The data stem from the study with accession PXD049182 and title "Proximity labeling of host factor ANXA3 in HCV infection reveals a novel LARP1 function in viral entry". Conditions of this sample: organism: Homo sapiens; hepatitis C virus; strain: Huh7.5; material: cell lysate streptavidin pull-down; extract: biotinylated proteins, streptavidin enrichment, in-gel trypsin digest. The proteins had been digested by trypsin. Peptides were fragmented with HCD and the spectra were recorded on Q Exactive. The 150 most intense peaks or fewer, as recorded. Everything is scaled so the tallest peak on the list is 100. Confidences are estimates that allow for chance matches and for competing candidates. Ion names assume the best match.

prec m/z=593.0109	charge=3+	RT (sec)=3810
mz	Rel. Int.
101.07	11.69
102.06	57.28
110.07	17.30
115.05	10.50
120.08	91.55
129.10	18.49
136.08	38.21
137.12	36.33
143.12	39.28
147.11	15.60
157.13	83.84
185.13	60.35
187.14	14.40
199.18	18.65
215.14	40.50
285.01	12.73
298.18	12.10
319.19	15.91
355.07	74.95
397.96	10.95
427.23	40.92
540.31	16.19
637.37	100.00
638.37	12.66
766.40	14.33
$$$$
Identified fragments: immonium E (102.06); a2 (157.13); b2 (185.13); y6^2 (319.19); y4 (427.23); y5 (540.31); y6 (637.37); y6 M+1 (638.37); y7 (766.40)
Sequence: AILTTIGVLEEPLGNAR[Label:13C(6)15N(4)]
Confidence: fairly high
Elemental formula: C72[13C]6H135N17[15N]4O25; Calculated monoisotopic mass: 1776.0021 Da; Residues the ladder does not order: A1-I2, L3-E10, G14-R17